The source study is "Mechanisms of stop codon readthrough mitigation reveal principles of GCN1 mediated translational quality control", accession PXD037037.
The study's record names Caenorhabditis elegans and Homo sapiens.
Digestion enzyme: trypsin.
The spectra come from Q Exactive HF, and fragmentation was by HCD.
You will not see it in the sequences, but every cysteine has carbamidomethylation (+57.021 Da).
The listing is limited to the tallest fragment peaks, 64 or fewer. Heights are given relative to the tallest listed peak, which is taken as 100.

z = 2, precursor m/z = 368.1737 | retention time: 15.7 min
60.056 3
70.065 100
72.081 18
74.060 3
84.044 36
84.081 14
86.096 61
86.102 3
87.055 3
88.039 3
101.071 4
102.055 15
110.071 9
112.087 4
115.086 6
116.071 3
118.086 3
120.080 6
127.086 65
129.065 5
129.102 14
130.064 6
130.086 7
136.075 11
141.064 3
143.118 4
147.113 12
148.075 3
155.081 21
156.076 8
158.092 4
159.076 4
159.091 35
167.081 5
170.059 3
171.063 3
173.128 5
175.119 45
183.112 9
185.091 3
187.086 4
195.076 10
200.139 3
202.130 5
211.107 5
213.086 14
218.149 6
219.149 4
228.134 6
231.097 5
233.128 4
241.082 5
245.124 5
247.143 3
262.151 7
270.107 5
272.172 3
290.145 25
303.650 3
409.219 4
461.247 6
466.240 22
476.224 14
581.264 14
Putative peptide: GPDGFSR
Estimated confidence: 0.95
PTMs: none; Monoisotopic mass: 734.3348 Da; Mass error: -2.6 ppm; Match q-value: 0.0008; Precursor neutral mass: 734.333 Da
Labelled peaks:
mz,ion
175.119,y1
262.151,y2
409.219,y3
466.240,y4
581.264,y5
155.081,b2
270.107,b3
158.092,y1-NH3
245.124,y2-NH3
127.086,a2
70.065,imm P
88.039,imm D
112.087,imm R-NH3
120.080,imm F